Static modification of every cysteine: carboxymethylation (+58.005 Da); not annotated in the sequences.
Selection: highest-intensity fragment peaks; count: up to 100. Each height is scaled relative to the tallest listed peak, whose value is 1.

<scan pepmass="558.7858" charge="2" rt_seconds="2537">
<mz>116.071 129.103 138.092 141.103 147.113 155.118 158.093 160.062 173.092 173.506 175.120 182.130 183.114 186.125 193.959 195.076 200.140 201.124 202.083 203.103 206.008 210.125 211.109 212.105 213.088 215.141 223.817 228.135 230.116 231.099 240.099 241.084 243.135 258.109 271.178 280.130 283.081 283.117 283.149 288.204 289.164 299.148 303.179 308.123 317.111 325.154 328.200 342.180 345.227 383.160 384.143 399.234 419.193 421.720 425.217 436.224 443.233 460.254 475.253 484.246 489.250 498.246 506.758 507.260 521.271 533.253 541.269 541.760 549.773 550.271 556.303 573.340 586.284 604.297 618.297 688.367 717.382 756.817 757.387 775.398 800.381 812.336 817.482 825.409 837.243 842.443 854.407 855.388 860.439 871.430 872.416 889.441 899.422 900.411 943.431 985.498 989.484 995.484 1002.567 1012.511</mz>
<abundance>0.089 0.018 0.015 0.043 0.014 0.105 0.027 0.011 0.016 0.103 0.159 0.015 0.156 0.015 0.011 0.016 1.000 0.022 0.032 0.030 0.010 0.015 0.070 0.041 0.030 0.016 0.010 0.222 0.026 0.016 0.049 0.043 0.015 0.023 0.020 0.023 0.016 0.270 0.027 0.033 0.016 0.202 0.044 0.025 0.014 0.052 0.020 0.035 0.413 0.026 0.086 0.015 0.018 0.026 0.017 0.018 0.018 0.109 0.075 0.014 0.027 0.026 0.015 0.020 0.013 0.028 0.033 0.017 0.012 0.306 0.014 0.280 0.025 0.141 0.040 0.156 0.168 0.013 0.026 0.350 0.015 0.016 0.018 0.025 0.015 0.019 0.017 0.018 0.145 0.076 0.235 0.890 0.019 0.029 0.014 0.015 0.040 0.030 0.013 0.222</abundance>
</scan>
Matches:
  NLNSDLDGLR, probability 99%
Mods: none
Backbone bonds with an ion: 8 of 9
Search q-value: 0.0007
Protein's organism: Mytilus edulis
Explained peaks: 158.093 [y(1)-NH3] | 175.120 [y(1)] | 200.140 [a(2)] | 202.083 [NS internal] | 210.125 [b(2)-H2O] | 211.109 [b(2)-NH3] | 228.135 [b(2)] | 271.178 [y(2)-NH3] | 288.204 [y(2)] | 317.111 [NSD internal] | 325.154 [b(3)-NH3] | 328.200 [y(3)-NH3] | 342.180 [b(3)] | 345.227 [y(3)] | 436.224 [y(8)-H2O++] | 460.254 [y(4)] | 550.271 [p-NH3++] | 573.340 [y(5)] | 688.367 [y(6)] | 757.387 [y(7)-H2O] | 775.398 [y(7)] | 871.430 [y(8)-H2O] | 872.416 [y(8)-NH3] | 889.441 [y(8)] | 985.498 [y(9)-NH3]

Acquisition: The sample was obtained from Mytilus edulis. The protein sample was treated with trypsin for digestion. Spectra were acquired on Orbitrap Fusion.